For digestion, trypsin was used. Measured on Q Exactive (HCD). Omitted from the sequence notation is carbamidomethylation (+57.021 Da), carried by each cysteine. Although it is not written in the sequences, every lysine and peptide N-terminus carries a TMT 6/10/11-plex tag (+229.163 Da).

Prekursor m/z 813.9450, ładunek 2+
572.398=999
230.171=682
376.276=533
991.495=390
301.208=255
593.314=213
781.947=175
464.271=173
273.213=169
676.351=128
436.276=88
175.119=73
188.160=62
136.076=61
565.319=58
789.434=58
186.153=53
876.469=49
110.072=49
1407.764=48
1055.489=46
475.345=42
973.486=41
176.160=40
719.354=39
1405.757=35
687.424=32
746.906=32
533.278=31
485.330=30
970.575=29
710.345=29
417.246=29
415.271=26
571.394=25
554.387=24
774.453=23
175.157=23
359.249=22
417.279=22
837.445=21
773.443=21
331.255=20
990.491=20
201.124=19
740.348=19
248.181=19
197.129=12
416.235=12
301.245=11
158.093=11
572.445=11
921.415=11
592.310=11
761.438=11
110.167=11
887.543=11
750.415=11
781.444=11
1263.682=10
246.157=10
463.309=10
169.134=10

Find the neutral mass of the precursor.
By the relation M = (m/z − 1.00728) × 2, M is 1625.875 Da.

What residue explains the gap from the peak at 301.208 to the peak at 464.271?
Here the gap is 163.063, a match for tyrosine (Y) with its residue mass of 163.063.

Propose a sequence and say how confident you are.
AYEM(+15.99)LSDPVK, probability 99%

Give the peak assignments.
572.398 y3, 230.171 intact tag, 376.276 y1, 991.495 b7-CH4SO, 301.208 b1, 593.314 b3, 781.947 precursor-CH4SO^2, 464.271 b2, 273.213 a1, 676.351 b4-CH4SO, 436.276 a2, 136.076 Imm-Y, 565.319 a3, 789.434 b5-CH4SO, 876.469 b6-CH4SO, 1055.489 b7, 475.345 y2, 687.424 y4, 970.575 y7-CH4SO, 554.387 y3-H2O, 774.453 y5, 359.249 y1-NH3, 201.124 LS internal, 740.348 b4, 197.129 PV internal, 887.543 y6, 169.134 PV-CO internal

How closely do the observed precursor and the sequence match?
The computed m/z is 813.9443; the error is therefore +0.9 ppm.

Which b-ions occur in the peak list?
b1, b2, b3, b4 and b7.

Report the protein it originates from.
DnaJ homolog subfamily C member 2 (Dnajc2, P54103), residues 144 to 153.